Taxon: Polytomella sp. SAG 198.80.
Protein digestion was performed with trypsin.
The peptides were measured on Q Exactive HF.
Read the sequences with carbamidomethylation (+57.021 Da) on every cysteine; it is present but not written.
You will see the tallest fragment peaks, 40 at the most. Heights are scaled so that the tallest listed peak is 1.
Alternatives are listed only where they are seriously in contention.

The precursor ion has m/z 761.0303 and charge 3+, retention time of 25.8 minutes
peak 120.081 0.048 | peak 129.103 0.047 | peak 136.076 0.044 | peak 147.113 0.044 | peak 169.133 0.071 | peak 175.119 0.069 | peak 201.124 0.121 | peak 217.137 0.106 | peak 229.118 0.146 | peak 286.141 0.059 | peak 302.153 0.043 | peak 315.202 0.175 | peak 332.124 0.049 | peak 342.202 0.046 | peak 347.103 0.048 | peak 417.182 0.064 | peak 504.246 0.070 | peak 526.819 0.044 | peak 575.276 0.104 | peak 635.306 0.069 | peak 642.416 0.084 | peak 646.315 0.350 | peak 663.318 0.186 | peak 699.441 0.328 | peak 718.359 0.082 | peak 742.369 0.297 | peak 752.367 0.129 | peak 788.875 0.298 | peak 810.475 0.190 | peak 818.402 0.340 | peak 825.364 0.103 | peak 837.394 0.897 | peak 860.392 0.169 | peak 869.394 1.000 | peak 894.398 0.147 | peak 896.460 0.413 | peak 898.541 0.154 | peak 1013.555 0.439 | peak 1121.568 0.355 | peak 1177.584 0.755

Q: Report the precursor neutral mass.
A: The value is 2280.069 Da, the product of (m/z − 1.00728) and 3.

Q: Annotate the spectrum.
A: y16^2 at 869.394 | y16-CH4SO^2 at 837.394 | y8 at 896.460 | y10 at 1121.568 | y6 at 646.315 | y7-NH3 at 742.369 | y12^2 at 663.318 | y16-H2O^2 at 860.392 | b2 at 229.118 | a2 at 201.124 | y5 at 575.276 | y4 at 504.246 | y1 at 175.119 | b3 at 342.202

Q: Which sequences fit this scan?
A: DLITTPAEDM[+15.9949]GPQHLAAEAER
Confidence: almost certain

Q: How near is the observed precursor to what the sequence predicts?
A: The expected m/z is 761.0304, making the error -0.1 ppm.

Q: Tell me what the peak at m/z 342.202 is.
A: The peak at m/z 342.202 is assigned to b3, which represents the first 3 residues (DLI), charge 1+.

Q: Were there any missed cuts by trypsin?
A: It has none.